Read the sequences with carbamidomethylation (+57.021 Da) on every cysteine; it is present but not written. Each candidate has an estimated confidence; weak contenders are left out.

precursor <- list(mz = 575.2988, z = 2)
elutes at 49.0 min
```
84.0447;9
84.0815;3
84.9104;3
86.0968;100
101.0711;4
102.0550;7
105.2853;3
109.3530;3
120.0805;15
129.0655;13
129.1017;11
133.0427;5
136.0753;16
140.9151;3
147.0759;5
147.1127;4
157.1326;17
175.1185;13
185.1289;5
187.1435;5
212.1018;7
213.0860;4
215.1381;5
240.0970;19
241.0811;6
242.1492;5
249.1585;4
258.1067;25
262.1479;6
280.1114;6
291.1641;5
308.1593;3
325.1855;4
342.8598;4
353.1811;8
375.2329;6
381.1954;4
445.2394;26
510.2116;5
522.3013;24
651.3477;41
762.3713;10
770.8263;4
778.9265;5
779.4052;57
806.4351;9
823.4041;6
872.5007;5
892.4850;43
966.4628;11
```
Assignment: EQIQEFLSR, secure, 99%
Elemental formula: C50H80N14O17; Calculated mass: 1148.5826 Da; Share of listed intensity explained: 66%
Identified fragments: 175.1185 [y1], 262.1479 [y2], 375.2329 [y3], 522.3013 [y4], 651.3477 [y5], 779.4052 [y6], 892.4850 [y7], 258.1067 [b2], 762.3713 [y6-NH3], 381.1954 [y6-H2O^2], 240.0970 [b2-H2O], 241.0811 [b2-NH3], 353.1811 [b3-H2O], 102.0550 [a1], 242.1492 [int QI], 84.0447 [E-H2O immonium], 86.0968 [L/I immonium], 101.0711 [Q immonium], 120.0805 [F immonium]

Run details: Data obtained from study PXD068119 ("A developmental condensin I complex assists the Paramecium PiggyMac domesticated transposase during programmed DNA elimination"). This one is from Paramecium tetraurelia. The digesting enzyme was trypsin. Acquired on timsTOF Pro 2.